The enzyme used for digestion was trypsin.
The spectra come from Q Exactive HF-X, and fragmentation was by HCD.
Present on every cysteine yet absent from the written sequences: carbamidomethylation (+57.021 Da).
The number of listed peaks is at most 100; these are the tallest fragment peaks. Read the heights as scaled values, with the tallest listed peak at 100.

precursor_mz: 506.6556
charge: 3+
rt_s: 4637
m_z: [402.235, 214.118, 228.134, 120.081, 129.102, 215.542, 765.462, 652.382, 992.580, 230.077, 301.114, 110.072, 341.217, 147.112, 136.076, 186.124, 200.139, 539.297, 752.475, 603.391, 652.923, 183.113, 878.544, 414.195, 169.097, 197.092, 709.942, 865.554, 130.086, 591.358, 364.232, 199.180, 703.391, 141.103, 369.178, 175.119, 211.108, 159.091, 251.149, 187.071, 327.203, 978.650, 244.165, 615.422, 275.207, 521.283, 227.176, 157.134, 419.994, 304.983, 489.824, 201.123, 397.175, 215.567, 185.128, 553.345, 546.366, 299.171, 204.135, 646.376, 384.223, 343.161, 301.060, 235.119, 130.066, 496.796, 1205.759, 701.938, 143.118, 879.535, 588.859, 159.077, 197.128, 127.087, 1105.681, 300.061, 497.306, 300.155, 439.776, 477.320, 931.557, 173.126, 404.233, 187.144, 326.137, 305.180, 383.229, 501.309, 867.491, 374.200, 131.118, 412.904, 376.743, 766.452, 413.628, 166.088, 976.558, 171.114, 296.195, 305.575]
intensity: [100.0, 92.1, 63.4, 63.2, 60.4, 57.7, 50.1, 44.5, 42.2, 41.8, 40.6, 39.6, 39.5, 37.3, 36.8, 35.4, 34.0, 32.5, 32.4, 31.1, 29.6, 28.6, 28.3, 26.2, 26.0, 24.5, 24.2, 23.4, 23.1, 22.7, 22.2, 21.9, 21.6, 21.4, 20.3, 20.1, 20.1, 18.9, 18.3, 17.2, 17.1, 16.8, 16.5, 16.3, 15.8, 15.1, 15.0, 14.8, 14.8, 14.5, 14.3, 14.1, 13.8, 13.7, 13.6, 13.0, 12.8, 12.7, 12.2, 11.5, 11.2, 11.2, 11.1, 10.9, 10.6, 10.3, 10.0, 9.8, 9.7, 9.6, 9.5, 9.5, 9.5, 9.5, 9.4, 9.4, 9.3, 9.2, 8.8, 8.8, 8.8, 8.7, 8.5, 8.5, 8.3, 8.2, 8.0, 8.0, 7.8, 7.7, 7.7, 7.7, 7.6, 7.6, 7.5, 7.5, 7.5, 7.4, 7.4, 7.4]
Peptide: VNVNLLIHLLNKK [99%]
Elemental formula: C70H124N20O17 | Calculated monoisotopic mass: 1516.9453 Da | Explained intensity: 31% | Backbone bonds with an ion: 10 of 12 | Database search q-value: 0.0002 | Order not shown by the fragments: L9-N11
Fragment matches: 214.118 -> b2; 129.102 -> y1-H2O; 110.072 -> immonium H; 341.217 -> internal NLL; 147.112 -> y1; 186.124 -> a2; 752.475 -> y6; 603.391 -> y10(2+); 652.923 -> y11(2+); 197.092 -> b2-NH3; 709.942 -> y12(2+); 865.554 -> y7; 130.086 -> y1-NH3; 364.232 -> internal LIH; 327.203 -> internal VNL; 978.650 -> y8; 615.422 -> y5; 275.207 -> y2; 489.824 -> y8(2+); 546.366 -> y9(2+); 1205.759 -> y10; 477.320 -> internal LLIH; 376.743 -> y6(2+)